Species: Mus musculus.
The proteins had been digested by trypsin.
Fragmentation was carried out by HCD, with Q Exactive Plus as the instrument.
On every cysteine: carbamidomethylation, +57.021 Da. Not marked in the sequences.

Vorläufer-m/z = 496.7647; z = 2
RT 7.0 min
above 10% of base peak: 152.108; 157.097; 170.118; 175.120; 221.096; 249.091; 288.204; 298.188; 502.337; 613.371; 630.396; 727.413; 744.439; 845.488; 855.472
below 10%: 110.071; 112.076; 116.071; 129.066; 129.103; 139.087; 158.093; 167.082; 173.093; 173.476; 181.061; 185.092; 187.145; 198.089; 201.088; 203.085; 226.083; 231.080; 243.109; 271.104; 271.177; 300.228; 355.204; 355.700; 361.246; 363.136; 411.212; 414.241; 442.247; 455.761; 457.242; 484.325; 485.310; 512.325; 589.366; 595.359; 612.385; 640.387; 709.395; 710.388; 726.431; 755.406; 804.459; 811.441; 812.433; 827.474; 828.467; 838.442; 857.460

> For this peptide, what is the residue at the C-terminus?
R (arginine).

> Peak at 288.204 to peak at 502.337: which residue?
The gap comes to 214.133. The residue that fits is lysine (K) with hydroxyisobutyrylation, residue mass 214.132.

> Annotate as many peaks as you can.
{"y1+ +R": 175.120, "y2+ +I": 288.204, "y3+ +K[+86.0368]": 502.337, "y4+ +Q": 630.396, "y5+ +N": 744.439, "y6+ +T": 845.488, "b2+ +M[+15.9949]T": 249.091, "b3+ +N": 363.136, "y1-NH3+": 158.093, "y2-NH3+": 271.177, "y3-H2O+": 484.325, "y3-NH3+": 485.310, "y4-H2O+": 612.385, "y4-NH3+": 613.371, "y5-NH3+": 727.413, "y6-H2O+": 827.474, "y6-NH3+": 828.467, "y6-H2O++": 414.241, "b2-CH4SO+": 185.092, "b2-H2O+": 231.080, "a2+": 221.096, "int(NQ)": 243.109, "int(NQK[+86.0368])": 457.242}

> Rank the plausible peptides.
* M[+15.9949]TNQK[+86.0368]IR | 0.90

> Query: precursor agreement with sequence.
Taking 496.7633 as the calculated m/z, the error equals +2.8 ppm.

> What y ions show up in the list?
y1, y2, y3, y4, y5 and y6.